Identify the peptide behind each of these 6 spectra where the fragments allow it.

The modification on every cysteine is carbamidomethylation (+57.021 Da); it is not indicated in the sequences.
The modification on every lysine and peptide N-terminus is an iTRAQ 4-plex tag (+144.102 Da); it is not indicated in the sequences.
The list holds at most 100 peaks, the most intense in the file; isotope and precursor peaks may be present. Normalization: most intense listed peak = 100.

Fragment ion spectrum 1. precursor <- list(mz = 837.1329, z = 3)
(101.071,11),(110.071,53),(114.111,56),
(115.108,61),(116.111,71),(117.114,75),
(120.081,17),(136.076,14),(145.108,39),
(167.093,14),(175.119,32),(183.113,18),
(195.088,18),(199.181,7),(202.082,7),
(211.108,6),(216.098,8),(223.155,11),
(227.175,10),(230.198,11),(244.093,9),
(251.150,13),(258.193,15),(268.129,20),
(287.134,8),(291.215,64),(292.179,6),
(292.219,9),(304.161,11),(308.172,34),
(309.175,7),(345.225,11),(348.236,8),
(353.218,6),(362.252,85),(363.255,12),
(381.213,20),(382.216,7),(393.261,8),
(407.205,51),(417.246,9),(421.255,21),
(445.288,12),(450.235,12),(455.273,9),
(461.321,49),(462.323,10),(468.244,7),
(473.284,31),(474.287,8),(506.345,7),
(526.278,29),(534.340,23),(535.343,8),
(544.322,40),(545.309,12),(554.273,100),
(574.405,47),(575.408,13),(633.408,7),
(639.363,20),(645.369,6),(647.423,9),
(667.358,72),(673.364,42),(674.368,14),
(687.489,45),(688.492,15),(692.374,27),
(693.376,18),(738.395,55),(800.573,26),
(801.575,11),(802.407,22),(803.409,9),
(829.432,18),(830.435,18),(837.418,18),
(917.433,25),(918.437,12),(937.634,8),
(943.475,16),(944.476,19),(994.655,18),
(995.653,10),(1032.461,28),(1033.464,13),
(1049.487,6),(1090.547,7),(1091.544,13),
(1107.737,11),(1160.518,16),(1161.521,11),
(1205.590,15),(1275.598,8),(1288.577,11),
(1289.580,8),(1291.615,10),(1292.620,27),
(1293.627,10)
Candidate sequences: {"ISQAEEDDQQLLGHLLLVAK isolated at M+1": "99%"}
Share of listed intensity explained: 57%; Observed mass: 2508.377 Da (M+1 peak); Order not shown by the fragments: none
Ions assigned: 101.071 Q immonium, 110.071 H immonium, 114.111 reporter ion, 115.108 reporter ion, 116.111 reporter ion, 117.114 reporter ion, 145.108 intact tag, 230.198 a1, 258.193 b1, 287.134 int(SQA), 291.215 y1, 292.219 y1 isotope, 308.172 int(LGH), 309.175 int(LGH) isotope, 345.225 b2, 362.252 y2, 363.255 y2 isotope, 421.255 int(LLGH), 445.288 a3, 455.273 b3-H2O, 461.321 y3, 462.323 y3 isotope, 473.284 b3, 474.287 b3 isotope, 544.322 b4, 574.405 y4, 575.408 y4 isotope, 645.369 a5, 673.364 b5, 674.368 b5 isotope, 687.489 y5, 688.492 y5 isotope, 800.573 y6, 801.575 y6 isotope, 802.407 b6, 803.409 b6 isotope, 917.433 b7, 918.437 b7 isotope, 937.634 y7, 994.655 y8, 995.653 y8 isotope, 1032.461 b8, 1033.464 b8 isotope, 1107.737 y9, 1160.518 b9, 1161.521 b9 isotope, 1288.577 b10, 1289.580 b10 isotope

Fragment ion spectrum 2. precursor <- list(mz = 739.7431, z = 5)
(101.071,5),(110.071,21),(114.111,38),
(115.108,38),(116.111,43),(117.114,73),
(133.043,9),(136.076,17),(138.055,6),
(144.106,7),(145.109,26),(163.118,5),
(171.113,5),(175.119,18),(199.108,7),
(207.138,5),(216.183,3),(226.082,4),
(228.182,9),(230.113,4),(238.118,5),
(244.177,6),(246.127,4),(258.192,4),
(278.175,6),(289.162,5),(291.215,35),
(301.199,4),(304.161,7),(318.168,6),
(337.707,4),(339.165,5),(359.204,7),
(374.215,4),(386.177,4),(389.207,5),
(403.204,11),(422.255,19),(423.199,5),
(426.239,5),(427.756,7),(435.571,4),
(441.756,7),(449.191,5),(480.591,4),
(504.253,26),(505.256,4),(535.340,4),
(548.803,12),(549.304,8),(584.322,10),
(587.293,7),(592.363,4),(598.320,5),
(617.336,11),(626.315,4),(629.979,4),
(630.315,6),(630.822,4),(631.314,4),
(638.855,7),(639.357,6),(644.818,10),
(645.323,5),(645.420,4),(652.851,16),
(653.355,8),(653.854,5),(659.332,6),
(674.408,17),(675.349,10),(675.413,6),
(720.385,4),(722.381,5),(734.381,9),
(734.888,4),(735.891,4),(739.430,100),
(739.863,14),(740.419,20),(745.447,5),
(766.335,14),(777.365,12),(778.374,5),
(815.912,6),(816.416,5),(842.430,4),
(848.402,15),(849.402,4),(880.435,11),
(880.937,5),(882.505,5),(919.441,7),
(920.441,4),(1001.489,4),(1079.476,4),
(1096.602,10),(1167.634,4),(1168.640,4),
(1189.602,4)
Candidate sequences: {"KAADAHVDAHYYEQN(deam)EQPTGTCAACITGGNR": "40%", "KAADAHVDAHYYEQNEQPTGTCAACITGGNR isolated at M+1": "25%", "KAADAHVDAHYYEQNEQ(deam)PTGTCAACITGGNR": "15%", "KAADAHVDAHYYEQ(deam)NEQPTGTCAACITGGNR": "5%"}
Either deamidation, or the instrument picked a heavier isotope.
Observed mass: 3693.679 Da
Ions assigned for the leading candidate: 101.071 Q immonium, 110.071 H immonium, 114.111 reporter ion, 115.108 reporter ion, 116.111 reporter ion, 117.114 reporter ion, 133.043 C(cam) immonium, 136.076 Y immonium, 145.109 intact tag, 171.113 int(PT-CO), 175.119 y1, 199.108 int(PT), 289.162 y2, 337.707 b4++, 386.177 y4-NH3, 403.204 y4, 423.199 int(DAHV), 435.571 b10+++, 441.756 b6++, 504.253 y5, 505.256 y5 isotope, 548.803 b8++, 549.304 b8++ isotope, 584.322 b9++, 587.293 b13+++, 617.336 y6, 629.979 b14+++, 630.315 b14+++ isotope, 652.851 b10++, 653.355 b10++ isotope, 653.854 b10++ 2nd isotope, 674.408 b4, 675.413 b4 isotope, 734.381 b11++, 734.888 b11++ isotope, 745.447 b5, 777.365 y7, 778.374 y7 isotope, 815.912 b12++, 816.416 b12++ isotope, 848.402 y8, 849.402 y8 isotope, 880.435 b13++, 880.937 b13++ isotope, 882.505 b6, 919.441 y9, 920.441 y9 isotope, 1079.476 y10, 1096.602 b8, 1167.634 b9, 1168.640 b9 isotope

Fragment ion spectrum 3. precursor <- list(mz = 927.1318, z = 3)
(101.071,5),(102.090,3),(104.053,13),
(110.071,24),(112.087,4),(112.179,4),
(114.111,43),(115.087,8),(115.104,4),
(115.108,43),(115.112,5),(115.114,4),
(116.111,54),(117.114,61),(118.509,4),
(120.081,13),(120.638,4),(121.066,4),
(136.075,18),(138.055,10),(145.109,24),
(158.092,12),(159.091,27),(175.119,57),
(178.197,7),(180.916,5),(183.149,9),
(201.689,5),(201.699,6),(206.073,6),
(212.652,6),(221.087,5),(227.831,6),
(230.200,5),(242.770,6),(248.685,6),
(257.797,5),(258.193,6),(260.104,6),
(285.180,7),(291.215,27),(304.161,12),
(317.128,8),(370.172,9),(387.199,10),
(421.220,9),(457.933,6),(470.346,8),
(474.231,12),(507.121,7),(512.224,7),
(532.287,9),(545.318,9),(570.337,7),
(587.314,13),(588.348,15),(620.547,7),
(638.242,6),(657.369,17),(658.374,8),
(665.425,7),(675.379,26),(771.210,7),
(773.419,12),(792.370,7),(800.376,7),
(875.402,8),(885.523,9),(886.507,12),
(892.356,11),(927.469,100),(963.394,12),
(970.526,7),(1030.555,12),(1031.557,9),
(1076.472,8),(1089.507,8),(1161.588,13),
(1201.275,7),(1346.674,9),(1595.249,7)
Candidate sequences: {"ITTQSPLNQSSMNAMGSLSVLSPDR isolated at M+1": "75%", "ITTQSPLN(deam)QSSMNAMGSLSVLSPDR": "15%", "ITTQSPLNQ(deam)SSMNAMGSLSVLSPDR": "5%"}
Either deamidation, or the instrument picked a heavier isotope.
Observed mass: 2778.374 Da (M+1 peak)
Ions assigned for the leading candidate: 101.071 Q immonium, 104.053 M immonium, 112.087 R-NH3 immonium, 114.111 reporter ion, 115.104 reporter ion, 115.108 reporter ion, 115.112 reporter ion, 115.114 reporter ion, 116.111 reporter ion, 117.114 reporter ion, 145.109 intact tag, 158.092 y1-NH3, 175.119 y1, 230.200 a1, 258.193 b1, 260.104 int(AMG), 317.128 int(MNA), 370.172 y3-NH3, 387.199 y3, 474.231 y4, 570.337 b4-H2O, 587.314 y5, 588.348 b4, 657.369 b5-H2O, 658.374 b5-H2O isotope, 675.379 b5, 773.419 y7, 885.523 b7, 886.507 y8, 1030.555 y10, 1031.557 y10 isotope, 1161.588 y11, 1346.674 y13

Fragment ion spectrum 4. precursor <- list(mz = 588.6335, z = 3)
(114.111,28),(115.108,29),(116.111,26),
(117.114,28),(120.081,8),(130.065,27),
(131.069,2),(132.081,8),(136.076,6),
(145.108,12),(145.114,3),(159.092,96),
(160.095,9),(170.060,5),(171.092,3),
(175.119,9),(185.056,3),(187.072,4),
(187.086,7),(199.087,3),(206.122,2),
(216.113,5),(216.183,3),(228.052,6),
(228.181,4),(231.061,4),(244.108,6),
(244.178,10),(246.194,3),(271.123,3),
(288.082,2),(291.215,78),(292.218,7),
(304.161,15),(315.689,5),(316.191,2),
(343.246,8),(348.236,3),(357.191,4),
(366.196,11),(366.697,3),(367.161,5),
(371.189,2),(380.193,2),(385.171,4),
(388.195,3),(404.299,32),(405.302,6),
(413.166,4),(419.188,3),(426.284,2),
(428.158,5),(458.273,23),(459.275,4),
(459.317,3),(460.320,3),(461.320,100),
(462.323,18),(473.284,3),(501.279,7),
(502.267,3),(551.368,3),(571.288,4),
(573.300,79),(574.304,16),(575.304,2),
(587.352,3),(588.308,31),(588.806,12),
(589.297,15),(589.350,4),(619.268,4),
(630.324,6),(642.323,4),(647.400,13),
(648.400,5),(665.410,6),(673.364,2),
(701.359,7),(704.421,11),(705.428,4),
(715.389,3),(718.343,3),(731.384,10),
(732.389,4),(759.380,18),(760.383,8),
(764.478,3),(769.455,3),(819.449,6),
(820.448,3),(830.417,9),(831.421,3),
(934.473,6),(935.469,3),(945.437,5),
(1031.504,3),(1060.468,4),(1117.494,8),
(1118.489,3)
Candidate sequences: {"VVDDWAN(deam)DGWGLK": "99%"}
Share of listed intensity explained: 72%; Observed mass: 1762.879 Da; Order not shown by the fragments: none
Ions assigned: 114.111 reporter ion, 115.108 reporter ion, 116.111 reporter ion, 117.114 reporter ion, 145.108 intact tag, 159.092 W immonium, 160.095 W immonium isotope, 187.072 int(AN(deam)), 216.113 int(GW-CO), 216.183 a1, 231.061 int(DD), 244.108 int(GW), 244.178 b1, 288.082 int(N(deam)DG), 291.215 y1, 292.218 y1 isotope, 315.689 y4-NH3++, 316.191 y4-NH3++ isotope, 343.246 b2, 357.191 int(WGL), 404.299 y2, 405.302 y2 isotope, 458.273 b3, 459.275 b3 isotope, 461.320 y3, 462.323 y3 isotope, 573.300 b4, 574.304 b4 isotope, 575.304 b4 2nd isotope, 647.400 y4, 648.400 y4 isotope, 704.421 y5, 705.428 y5 isotope, 731.384 a5, 732.389 a5 isotope, 759.380 b5, 760.383 b5 isotope, 819.449 y6, 820.448 y6 isotope, 830.417 b6, 831.421 b6 isotope, 934.473 y7, 935.469 y7 isotope, 945.437 b7, 1060.468 b8, 1117.494 b9, 1118.489 b9 isotope

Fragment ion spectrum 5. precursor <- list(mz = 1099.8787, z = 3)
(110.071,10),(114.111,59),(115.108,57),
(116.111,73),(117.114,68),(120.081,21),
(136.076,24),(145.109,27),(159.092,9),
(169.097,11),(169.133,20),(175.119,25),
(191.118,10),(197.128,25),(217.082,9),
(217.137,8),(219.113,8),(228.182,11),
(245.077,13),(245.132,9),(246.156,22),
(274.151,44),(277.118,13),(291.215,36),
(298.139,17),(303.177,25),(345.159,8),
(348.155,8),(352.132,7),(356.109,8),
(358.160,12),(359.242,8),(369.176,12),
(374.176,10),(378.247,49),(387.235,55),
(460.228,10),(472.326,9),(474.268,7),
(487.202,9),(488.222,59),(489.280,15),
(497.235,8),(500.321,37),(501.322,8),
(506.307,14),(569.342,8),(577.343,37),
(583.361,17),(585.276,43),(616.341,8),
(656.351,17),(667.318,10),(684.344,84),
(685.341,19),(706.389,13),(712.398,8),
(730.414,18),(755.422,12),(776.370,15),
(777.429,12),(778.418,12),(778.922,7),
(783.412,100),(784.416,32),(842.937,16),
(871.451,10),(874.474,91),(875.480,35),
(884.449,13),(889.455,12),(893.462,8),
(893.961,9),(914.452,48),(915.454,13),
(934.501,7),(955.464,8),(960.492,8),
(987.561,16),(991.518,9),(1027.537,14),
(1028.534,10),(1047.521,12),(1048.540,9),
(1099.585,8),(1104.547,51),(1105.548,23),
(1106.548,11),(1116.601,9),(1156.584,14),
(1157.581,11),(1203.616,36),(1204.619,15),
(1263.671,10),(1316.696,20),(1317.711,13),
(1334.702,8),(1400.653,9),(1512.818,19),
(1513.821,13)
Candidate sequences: {"DNNPVVMLEN(deam)ELMYGVAFELPAEAQSK": "90%"}
Share of listed intensity explained: 68%; Observed mass: 3296.614 Da; Order not shown by the fragments: D1-N2, N10-E11, L12-V16
Ions assigned: 114.111 reporter ion, 115.108 reporter ion, 116.111 reporter ion, 117.114 reporter ion, 120.081 F immonium, 136.076 Y immonium, 145.109 intact tag, 169.097 int(PA), 169.133 int(PV-CO), 191.118 int(AF-CO), 197.128 int(PV), 217.082 int(EN(deam)-CO), 217.137 int(ML-CO), 219.113 int(AF), 245.077 int(EN(deam)), 245.132 int(ML), 277.118 int(FE), 291.215 y1, 298.139 int(PAE), 348.155 int(AFE), 352.132 int(MYG), 358.160 int(LEN(deam)), 369.176 int(PAEA), 374.176 b2, 378.247 y2, 460.228 a3, 487.202 int(LEN(deam)E), 488.222 b3, 489.280 y3-NH3, 497.235 int(PAEAQ), 506.307 y3, 577.343 y4, 585.276 b4, 656.351 a5, 667.318 b5-NH3, 684.344 b5, 685.341 b5 isotope, 706.389 y5, 755.422 a6, 777.429 y6, 783.412 b6, 784.416 b6 isotope, 874.474 y7, 875.480 y7 isotope, 884.449 y15-NH3++, 914.452 b7, 915.454 b7 isotope, 987.561 y8, 1027.537 b8, 1028.534 b8 isotope, 1116.601 y9, 1156.584 b9, 1157.581 b9 isotope, 1263.671 y10, 1316.696 y11-H2O, 1334.702 y11, 1400.653 b11

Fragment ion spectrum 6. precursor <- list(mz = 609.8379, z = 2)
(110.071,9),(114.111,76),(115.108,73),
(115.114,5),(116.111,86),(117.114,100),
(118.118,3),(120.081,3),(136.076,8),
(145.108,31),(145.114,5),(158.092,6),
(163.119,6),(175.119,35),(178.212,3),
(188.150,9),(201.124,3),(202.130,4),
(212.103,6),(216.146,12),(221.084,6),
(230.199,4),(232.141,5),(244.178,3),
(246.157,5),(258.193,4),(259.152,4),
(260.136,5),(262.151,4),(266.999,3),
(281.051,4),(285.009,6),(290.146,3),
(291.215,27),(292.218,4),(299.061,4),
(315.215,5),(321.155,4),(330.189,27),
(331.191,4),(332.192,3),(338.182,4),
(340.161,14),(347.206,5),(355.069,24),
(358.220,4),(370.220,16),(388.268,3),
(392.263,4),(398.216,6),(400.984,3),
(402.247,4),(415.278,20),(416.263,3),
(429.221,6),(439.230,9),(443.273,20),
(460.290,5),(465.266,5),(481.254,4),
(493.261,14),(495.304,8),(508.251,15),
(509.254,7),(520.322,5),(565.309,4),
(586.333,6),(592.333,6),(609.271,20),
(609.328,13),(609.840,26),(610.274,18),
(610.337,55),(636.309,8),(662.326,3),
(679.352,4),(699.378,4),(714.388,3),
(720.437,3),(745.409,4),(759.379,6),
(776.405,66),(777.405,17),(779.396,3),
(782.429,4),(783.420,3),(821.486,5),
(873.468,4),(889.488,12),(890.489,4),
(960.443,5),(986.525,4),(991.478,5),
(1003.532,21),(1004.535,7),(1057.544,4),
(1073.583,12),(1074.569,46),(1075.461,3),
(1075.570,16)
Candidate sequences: {"ANLPNQVYR": "99%"}
Share of listed intensity explained: 58%; Observed mass: 1217.661 Da; Order not shown by the fragments: none
Ions assigned: 114.111 reporter ion, 115.108 reporter ion, 115.114 reporter ion, 116.111 reporter ion, 117.114 reporter ion, 118.118 reporter ion isotope, 136.076 Y immonium, 145.108 intact tag, 158.092 y1-NH3, 175.119 y1, 188.150 a1, 216.146 b1, 321.155 y2-NH3, 330.189 b2, 331.191 b2 isotope, 338.182 y2, 340.161 int(PNQ), 415.278 a3, 439.230 int(NLPN), 443.273 b3, 565.309 y4, 609.840 prec++, 662.326 y5-NH3, 679.352 y5, 759.379 y6-NH3, 776.405 y6, 777.405 y6 isotope, 782.429 b6, 889.488 y7, 890.489 y7 isotope, 1003.532 y8, 1004.535 y8 isotope

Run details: Organism: Mus musculus. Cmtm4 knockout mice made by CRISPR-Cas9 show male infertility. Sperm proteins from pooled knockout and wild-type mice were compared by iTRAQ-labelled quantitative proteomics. Conditions of this sample: material: sperm; itraq mix: Cmtm4 knockout and wild type. Protease used: trypsin. MS instrument: Q Exactive.